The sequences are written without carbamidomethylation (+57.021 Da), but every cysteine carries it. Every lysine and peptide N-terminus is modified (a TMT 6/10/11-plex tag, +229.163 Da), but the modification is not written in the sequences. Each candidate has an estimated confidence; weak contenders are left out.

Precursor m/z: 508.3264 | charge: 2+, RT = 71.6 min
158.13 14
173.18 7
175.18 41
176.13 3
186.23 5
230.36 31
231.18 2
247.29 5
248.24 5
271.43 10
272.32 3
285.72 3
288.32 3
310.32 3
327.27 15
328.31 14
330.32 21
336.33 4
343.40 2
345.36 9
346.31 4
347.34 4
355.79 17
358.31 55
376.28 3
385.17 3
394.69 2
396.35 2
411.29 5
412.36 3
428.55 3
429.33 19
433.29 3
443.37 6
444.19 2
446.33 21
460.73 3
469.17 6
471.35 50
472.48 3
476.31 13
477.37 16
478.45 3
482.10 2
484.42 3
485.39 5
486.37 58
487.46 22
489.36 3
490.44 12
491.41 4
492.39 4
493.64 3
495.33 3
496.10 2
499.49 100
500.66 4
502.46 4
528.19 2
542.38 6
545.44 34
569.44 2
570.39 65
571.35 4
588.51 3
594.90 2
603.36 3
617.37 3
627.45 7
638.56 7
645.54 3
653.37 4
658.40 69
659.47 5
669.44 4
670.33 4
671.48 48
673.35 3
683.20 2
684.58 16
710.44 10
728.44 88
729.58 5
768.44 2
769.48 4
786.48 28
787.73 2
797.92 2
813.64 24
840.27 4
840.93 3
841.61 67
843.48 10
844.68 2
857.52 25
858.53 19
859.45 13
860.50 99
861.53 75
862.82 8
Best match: QLVTGLR - 0.99
Modifications: only the fixed ones
Matched intensity: 52%
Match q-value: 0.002
From protein: Narbonolide/10-deoxymethynolide synthase PikA1 (PAPYR_8948, A0ABQ8U9J5)
Protein positions: 6432-6438
Stretches of unproven order: none
Peak labels: 158.13 = y1-NH3, 175.18 = y1, 288.32 = y2, 327.27 = y3-H2O, 330.32 = a1, 345.36 = y3, 358.31 = b1, 429.33 = y4-NH3, 443.37 = a2, 446.33 = y4, 471.35 = b2, 472.48 = b2 isotope, 499.49 = prec-H2O^2, 542.38 = a3, 545.44 = y5, 570.39 = b3, 571.35 = b3 isotope, 658.40 = y6, 659.47 = y6 isotope, 671.48 = b4, 710.44 = b5-H2O, 728.44 = b5, 729.58 = b5 isotope, 841.61 = b6

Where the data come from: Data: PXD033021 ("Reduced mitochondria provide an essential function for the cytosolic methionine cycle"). organism=Paratrimastix pyriformis. Digestion enzyme: trypsin. Spectra from Orbitrap Fusion, fragmentation method CID. Fragment tolerance: 0.5 m/z.